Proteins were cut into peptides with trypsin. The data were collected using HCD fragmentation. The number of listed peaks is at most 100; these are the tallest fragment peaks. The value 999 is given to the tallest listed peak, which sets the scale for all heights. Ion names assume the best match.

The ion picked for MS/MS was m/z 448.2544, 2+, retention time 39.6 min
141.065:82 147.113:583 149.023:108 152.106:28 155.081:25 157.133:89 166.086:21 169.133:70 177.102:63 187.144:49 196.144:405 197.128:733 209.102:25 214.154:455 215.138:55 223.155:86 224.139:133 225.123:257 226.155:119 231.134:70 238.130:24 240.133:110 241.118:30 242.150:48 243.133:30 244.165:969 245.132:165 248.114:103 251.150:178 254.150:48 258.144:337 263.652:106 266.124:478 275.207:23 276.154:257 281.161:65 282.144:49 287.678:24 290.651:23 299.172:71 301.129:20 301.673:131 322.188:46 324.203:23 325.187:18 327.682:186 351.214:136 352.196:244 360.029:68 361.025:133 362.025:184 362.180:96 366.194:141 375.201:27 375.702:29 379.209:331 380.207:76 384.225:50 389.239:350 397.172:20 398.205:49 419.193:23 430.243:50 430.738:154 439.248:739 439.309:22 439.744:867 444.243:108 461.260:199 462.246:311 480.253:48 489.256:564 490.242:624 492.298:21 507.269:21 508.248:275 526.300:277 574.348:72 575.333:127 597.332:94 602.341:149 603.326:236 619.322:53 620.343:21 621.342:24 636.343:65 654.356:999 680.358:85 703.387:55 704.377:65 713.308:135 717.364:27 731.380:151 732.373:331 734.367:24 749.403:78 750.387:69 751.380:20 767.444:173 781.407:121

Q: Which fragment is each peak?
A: 147.113 is y(1), 276.154 is y(2), 389.239 is y(3), 526.300 is y(4), 263.652 is y(4)++, 597.332 is y(5), 654.356 is y(6), 327.682 is y(6)++, 767.444 is y(7), 384.225 is y(7)++, 242.150 is b(2), 299.172 is b(3), 507.269 is b(5), 620.343 is b(6), 749.403 is b(7), 375.201 is b(7)++, 258.144 is y(2)-H2O, 636.343 is y(6)-H2O, 224.139 is b(2)-H2O, 225.123 is b(2)-NH3, 281.161 is b(3)-H2O, 282.144 is b(3)-NH3, 352.196 is b(4)-H2O, 489.256 is b(5)-H2O, 490.242 is b(5)-NH3, 245.132 is b(5)-H2O++, 602.341 is b(6)-H2O, 603.326 is b(6)-NH3, 301.673 is b(6)-H2O++, 731.380 is b(7)-H2O, 732.373 is b(7)-NH3, 366.194 is b(7)-H2O++, 214.154 is a(2), 439.248 is precursor-H2O++, 439.744 is precursor-NH3++, 209.102 is internal-AH, 215.138 is internal-LE-CO, 223.155 is internal-HL-CO, 243.133 is internal-LE, 251.150 is internal-HL, 266.124 is internal-GAH, 322.188 is internal-AHL, 379.209 is internal-LGAH

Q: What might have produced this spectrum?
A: QLGAHLEK
Certainty: 0.99

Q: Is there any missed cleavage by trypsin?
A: It has none.

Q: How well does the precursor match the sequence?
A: m/z calculated: 448.2534. Resulting error: +2.2 ppm.

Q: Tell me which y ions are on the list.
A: y1, y2, y3, y4, y5, y6 and y7.

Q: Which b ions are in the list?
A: b2, b3, b5, b6 and b7.